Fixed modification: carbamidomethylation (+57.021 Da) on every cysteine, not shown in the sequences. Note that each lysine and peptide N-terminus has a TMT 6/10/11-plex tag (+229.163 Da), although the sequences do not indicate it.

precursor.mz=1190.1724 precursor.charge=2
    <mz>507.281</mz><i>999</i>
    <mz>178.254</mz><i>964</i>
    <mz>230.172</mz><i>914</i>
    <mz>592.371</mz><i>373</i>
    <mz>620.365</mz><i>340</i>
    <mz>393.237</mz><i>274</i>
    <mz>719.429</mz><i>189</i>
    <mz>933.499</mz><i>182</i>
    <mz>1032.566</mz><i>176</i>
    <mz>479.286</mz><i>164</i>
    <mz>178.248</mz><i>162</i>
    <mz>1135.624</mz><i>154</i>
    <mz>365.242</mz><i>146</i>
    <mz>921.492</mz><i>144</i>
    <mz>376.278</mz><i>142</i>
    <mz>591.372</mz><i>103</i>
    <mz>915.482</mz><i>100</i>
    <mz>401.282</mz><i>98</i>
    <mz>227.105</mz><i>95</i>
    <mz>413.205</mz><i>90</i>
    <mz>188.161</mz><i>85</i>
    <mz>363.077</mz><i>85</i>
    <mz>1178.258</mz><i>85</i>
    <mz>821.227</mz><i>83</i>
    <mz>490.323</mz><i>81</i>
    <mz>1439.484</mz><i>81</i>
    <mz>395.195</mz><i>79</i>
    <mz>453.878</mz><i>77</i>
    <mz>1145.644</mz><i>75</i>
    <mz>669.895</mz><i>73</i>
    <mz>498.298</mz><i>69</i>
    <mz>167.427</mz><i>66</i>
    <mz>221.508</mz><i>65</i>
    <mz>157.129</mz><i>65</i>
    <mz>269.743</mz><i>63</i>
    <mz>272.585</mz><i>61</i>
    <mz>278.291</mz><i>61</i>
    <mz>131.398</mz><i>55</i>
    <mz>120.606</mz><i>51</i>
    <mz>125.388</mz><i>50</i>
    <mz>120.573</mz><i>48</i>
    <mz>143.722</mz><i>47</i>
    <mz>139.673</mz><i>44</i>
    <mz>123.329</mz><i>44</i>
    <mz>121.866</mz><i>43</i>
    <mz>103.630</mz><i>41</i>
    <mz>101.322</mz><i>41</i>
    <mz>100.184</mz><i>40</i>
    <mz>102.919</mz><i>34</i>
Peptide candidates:
* YNLPESVIVTLSDQTNK - 99%
PTMs: only the fixed ones | Elemental formula: C100[13C]8H177N23[15N]2O34 | Calculated monoisotopic mass: 2378.3099 Da | Backbone bonds with an ion: 12 of 16 | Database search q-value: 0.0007 | Observed mass: 2378.330 Da | Order not shown by the fragments: P4-S6, T10-L11, S12-D13
Labelled peaks: int PE at 227.105 | whole tag at 230.172 | a(1) at 365.242 | y(1) at 376.278 | b(1) at 393.237 | int PESV at 413.205 | a(2) at 479.286 | y(2) at 490.323 | b(2) at 507.281 | y(3) at 591.372 | a(3) at 592.371 | b(3) at 620.365 | y(4) at 719.429 | b(6)-H2O at 915.482 | y(6) at 921.492 | b(6) at 933.499 | b(7) at 1032.566 | y(8) at 1135.624 | b(8) at 1145.644

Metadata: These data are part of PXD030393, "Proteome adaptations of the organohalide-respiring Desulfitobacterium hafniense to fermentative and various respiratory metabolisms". The biological source of the sample is Desulfitobacterium hafniense DCB-2. Conditions of this sample: strain: DCB-2; material: cells; extract: OFF-Gel peptide fraction; fraction: 01. Digestion was done with trypsin. Instrument: Orbitrap Fusion Lumos, HCD.